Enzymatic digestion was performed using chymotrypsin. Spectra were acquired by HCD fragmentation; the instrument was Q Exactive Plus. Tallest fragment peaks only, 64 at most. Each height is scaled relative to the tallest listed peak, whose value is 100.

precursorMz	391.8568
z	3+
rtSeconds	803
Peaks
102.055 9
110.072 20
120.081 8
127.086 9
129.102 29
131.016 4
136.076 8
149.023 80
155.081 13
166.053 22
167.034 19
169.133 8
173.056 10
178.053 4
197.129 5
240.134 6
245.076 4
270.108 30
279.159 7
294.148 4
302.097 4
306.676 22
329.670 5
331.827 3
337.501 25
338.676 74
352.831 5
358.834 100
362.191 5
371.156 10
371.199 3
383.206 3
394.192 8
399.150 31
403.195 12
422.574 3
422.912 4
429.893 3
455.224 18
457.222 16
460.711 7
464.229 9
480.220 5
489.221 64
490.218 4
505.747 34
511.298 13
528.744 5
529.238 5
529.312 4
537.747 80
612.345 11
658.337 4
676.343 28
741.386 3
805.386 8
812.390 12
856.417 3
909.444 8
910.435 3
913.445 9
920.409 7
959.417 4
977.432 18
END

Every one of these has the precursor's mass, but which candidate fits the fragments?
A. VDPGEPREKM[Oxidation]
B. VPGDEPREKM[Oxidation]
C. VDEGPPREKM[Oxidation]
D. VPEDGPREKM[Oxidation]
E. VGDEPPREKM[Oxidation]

B, sequence VPGDEPREKM[Oxidation].

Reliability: 99%
Labelled peaks:
m/z 102.055: imm. E
m/z 166.053: y1
m/z 169.133: a2
m/z 197.129: b2
m/z 270.108: PGD internal
m/z 294.148: y2
m/z 302.097: GDE internal
m/z 306.676: y5-CH4SO²⁺
m/z 329.670: y5-H2O²⁺
m/z 338.676: y5²⁺
m/z 358.834: y9³⁺
m/z 371.199: y6-CH4SO²⁺
m/z 383.206: EPR internal
m/z 394.192: y6-H2O²⁺
m/z 399.150: PGDE internal
m/z 403.195: y6²⁺
m/z 457.222: y8-CH4SO²⁺
m/z 460.711: y7²⁺
m/z 480.220: y8-H2O²⁺
m/z 489.221: y8²⁺
m/z 505.747: y9-CH4SO²⁺
m/z 511.298: PREK internal
m/z 528.744: y9-H2O²⁺
m/z 529.238: y9-NH3²⁺
m/z 537.747: y9²⁺
m/z 612.345: y5-CH4SO
m/z 658.337: y5-H2O
m/z 676.343: y5
m/z 741.386: y6-CH4SO
m/z 805.386: y6
m/z 856.417: y7-CH4SO
m/z 920.409: y7
m/z 959.417: y8-H2O
m/z 977.432: y8